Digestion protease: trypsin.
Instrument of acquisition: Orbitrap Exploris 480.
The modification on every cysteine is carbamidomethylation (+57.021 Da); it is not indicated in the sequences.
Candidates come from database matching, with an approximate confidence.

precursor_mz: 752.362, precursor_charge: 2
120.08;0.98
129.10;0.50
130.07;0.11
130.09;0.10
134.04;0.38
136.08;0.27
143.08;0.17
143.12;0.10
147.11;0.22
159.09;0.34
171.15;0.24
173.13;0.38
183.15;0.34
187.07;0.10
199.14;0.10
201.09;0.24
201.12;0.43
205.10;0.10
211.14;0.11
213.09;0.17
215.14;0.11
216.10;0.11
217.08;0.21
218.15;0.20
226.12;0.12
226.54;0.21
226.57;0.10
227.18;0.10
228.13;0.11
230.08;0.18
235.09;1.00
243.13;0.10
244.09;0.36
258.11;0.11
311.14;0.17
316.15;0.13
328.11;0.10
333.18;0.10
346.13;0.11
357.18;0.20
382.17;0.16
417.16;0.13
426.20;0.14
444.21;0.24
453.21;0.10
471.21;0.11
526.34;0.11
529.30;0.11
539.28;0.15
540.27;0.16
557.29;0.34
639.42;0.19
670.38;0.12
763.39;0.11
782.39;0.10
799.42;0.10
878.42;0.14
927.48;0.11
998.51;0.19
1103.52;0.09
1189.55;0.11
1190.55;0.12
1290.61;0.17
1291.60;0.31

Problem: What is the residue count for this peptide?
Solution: 14 residues.

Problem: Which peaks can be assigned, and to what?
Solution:
| m/z | ion |
|---|---|
| 134.04 | y1+ |
| 235.09 | y2+ |
| 201.12 | b2+ |
| 316.15 | b3+ |
| 444.21 | b4+ |
| 557.29 | b5+ |
| 670.38 | b6+ |
| 799.42 | b7+ |
| 927.48 | b8+ |
| 998.51 | b9+ |
| 217.08 | y2-H2O+ |
| 346.13 | y3-H2O+ |
| 417.16 | y4-H2O+ |
| 426.20 | b4-H2O+ |
| 539.28 | b5-H2O+ |
| 540.27 | b5-NH3+ |
| 782.39 | b7-NH3+ |
| 173.13 | a2+ |
| 357.18 | internal LDQ |

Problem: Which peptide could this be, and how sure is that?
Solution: SLDQLIEQAAAETD
Probability correct: 99%
Alternative assignments: none

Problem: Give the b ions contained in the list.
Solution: b2, b3, b4, b5, b6, b7, b8 and b9.